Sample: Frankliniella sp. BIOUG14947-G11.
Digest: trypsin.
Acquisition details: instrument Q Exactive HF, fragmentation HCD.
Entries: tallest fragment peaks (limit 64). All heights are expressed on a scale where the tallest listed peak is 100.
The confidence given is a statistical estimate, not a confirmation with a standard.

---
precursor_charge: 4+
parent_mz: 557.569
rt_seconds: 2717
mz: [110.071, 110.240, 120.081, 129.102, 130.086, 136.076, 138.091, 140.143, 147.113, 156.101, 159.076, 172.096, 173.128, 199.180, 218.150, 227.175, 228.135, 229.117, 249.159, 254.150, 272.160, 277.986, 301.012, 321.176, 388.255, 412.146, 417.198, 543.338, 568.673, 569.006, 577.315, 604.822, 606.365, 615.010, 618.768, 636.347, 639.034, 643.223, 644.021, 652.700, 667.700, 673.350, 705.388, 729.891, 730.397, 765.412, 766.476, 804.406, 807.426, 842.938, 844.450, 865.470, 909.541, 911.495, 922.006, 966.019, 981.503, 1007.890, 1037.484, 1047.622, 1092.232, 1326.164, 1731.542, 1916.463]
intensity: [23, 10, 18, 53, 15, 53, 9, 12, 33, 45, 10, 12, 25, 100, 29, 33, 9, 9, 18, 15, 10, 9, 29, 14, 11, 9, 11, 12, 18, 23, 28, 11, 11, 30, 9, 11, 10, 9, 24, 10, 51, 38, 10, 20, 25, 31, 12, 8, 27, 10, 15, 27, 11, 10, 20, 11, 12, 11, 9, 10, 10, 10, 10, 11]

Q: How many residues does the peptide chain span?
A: 20 residues in total.

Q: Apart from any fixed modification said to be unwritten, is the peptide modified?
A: Yes; lactylation on K6.

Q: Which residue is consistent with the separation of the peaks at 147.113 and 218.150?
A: Between the peaks lies a gap of 71.037, matching alanine (A), for which the residue mass is 71.037.

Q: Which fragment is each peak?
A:
110.071,imm H
129.102,y1-H2O
130.086,y1-NH3
147.113,y1
159.076,internal-AS
199.180,a2
218.150,y2
227.175,b2
228.135,internal-NI
272.160,internal-K[+72.0211]A
388.255,y4
577.315,y15(3+)
604.822,y11(2+)
615.010,y16(3+)
644.021,y17(3+)
667.700,y18(3+)
673.350,y12(2+)
705.388,y19(3+)
729.891,y13(2+)
730.397,y13(2+) iso1
765.412,y14(2+)
844.450,y8
865.470,y15(2+)
911.495,b16-H2O(2+)
922.006,y16(2+)
981.503,y9

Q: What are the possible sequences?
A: IIASLK[+72.0211]AIHNIHNLNDAVAK
How sure: strong

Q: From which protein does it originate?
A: Apolipophorins (LOC113210405, A0A9C6UD72, Frankliniella occidentalis), residues 467 to 486 (not unique: other genes encoding it, 1).

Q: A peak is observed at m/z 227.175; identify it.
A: The peak at m/z 227.175 is b2: the first 2 residues (II), charge 1+.

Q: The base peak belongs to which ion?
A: Peak at m/z 199.180, assigned a2: the first 2 residues (II), charge 1+, minus CO.

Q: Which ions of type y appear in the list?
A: y1, y2, y4, y8, y9, y11, y12, y13, y14, y15, y16, y17, y18 and y19.